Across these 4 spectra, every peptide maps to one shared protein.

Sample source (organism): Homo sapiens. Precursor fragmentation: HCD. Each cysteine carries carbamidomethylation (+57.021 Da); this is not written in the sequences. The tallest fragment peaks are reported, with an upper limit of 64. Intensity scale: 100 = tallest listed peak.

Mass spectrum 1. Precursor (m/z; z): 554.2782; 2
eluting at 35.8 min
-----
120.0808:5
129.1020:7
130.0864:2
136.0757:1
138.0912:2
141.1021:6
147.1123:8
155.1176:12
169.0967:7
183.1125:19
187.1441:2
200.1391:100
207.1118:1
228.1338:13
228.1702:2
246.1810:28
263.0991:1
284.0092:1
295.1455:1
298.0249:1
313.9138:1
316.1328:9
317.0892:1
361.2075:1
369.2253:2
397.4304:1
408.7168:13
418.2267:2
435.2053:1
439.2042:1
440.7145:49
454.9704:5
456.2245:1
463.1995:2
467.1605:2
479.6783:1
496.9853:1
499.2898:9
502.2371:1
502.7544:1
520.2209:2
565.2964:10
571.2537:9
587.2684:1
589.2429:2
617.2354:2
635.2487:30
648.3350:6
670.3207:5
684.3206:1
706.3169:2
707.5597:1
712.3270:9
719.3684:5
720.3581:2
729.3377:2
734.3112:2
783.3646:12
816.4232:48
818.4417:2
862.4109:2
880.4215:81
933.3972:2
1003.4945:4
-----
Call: NLPAM[Oxidation]FGDVK 99%
Annotation:
- y1, 147.1123
- y2, 246.1810
- y3, 361.2075
- y4, 418.2267
- y5, 565.2964
- y6, 712.3270
- y7, 783.3646
- y8, 880.4215
- y8^2, 440.7145
- b2, 228.1338
- y1-H2O, 129.1020
- y1-NH3, 130.0864
- y2-H2O, 228.1702
- y6-CH4SO, 648.3350
- y7-CH4SO, 719.3684
- y8-CH4SO, 816.4232
- y8-H2O, 862.4109
- y8-CH4SO^2, 408.7168
- b7-H2O, 729.3377
- a2, 200.1391
- internal PA-CO, 141.1021
- internal PA, 169.0967
- internal PAM[Oxidation], 316.1328
- internal PAM[Oxidation]F, 463.1995
- internal M[Oxidation]FGD, 467.1605
- internal PAM[Oxidation]FG, 520.2209
- internal PAM[Oxidation]FGD, 635.2487
- imm(F), 120.0808

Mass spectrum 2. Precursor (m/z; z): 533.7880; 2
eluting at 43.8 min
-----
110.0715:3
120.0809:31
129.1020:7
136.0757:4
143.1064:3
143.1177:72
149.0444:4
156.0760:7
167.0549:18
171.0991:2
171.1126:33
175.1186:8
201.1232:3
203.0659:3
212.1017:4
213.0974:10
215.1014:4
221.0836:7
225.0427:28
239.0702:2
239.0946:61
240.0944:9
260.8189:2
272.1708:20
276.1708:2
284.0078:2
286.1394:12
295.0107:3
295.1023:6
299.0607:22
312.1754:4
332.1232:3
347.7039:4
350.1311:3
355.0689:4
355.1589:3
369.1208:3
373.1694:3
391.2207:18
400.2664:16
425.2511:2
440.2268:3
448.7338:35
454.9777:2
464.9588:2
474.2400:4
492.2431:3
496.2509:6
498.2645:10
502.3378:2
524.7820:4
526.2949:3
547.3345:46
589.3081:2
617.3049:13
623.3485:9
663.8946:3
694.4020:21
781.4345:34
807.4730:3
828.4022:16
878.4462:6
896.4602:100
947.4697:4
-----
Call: AVDSFFKPR 99%
Annotation:
- y1, 175.1186
- y2, 272.1708
- y3, 400.2664
- y4, 547.3345
- y5, 694.4020
- y5^2, 347.7039
- y6, 781.4345
- y6^2, 391.2207
- y7, 896.4602
- y7^2, 448.7338
- y8^2, 498.2645
- b2, 171.1126
- b3, 286.1394
- b4, 373.1694
- y7-H2O, 878.4462
- b4-H2O, 355.1589
- a2, 143.1177
- p-H2O^2, 524.7820
- internal DS, 203.0659
- internal VD, 215.1014
- internal FK, 276.1708
- internal DSF-H2O, 332.1232
- internal DSF, 350.1311
- imm(F), 120.0809

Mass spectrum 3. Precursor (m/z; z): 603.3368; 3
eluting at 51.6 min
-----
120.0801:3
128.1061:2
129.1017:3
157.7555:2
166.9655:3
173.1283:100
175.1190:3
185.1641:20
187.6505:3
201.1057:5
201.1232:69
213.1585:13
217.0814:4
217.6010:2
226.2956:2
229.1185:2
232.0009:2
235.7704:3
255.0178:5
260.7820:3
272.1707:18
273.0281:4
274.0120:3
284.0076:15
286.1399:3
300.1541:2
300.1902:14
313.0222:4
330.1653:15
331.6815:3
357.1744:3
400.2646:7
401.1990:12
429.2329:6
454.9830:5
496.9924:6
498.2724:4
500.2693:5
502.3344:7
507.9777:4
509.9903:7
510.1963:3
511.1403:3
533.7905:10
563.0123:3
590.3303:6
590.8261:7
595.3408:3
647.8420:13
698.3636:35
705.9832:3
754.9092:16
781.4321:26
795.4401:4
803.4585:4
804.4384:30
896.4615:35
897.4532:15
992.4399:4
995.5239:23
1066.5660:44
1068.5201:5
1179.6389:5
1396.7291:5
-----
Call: TVVITDIAVDSFFKPR 99%
Annotation:
- y1, 175.1190
- y2, 272.1707
- y3, 400.2646
- y6, 781.4321
- y7, 896.4615
- y8, 995.5239
- y8^2, 498.2724
- y9, 1066.5660
- y9^2, 533.7905
- y10, 1179.6389
- y10^2, 590.3303
- y11^2, 647.8420
- y12^2, 698.3636
- y13^2, 754.9092
- y14^2, 804.4384
- b2, 201.1232
- b3, 300.1902
- y14-H2O^2, 795.4401
- a2, 173.1283
- internal VI-CO, 185.1641
- internal VI, 213.1585
- internal TD, 217.0814
- internal DI, 229.1185
- internal AVD, 286.1399
- internal DIA, 300.1541
- internal ITD, 330.1653
- internal TDIA, 401.1990
- internal VITD, 429.2329
- imm(F), 120.0801

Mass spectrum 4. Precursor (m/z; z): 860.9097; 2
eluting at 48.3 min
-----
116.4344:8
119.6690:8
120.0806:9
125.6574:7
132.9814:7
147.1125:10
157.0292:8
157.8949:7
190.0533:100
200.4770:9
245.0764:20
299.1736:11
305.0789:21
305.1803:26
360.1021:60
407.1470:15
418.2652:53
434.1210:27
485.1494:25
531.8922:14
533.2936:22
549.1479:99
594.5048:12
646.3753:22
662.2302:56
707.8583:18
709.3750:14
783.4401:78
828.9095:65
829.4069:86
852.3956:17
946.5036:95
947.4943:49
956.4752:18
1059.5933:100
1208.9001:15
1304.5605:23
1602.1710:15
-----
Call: [Acetyl]-M[Oxidation]DEDILYHLDLGTK 99%
Annotation:
- y1, 147.1125
- y3, 305.1803
- y4, 418.2652
- y5, 533.2936
- y6, 646.3753
- y7, 783.4401
- y8, 946.5036
- y9, 1059.5933
- b1, 190.0533
- b2, 305.0789
- b3, 434.1210
- b4, 549.1479
- b5, 662.2302
- b4-CH4SO, 485.1494
- p-CH4SO^2, 828.9095
- p-NH3^2, 852.3956
- internal DE, 245.0764
- internal DED, 360.1021
- p-CH4SO^2 13C, 829.4069

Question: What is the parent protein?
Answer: Uridine phosphorylase 2 (UPP2, O95045).

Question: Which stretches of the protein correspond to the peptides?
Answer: MDEDILYHLDLGTK (35-48), NLPAMFGDVK (51-60), TVVITDIAVDSFFKPR (157-172), AVDSFFKPR (164-172).

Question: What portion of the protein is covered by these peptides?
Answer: 13% of the protein: 40 of 317 residues.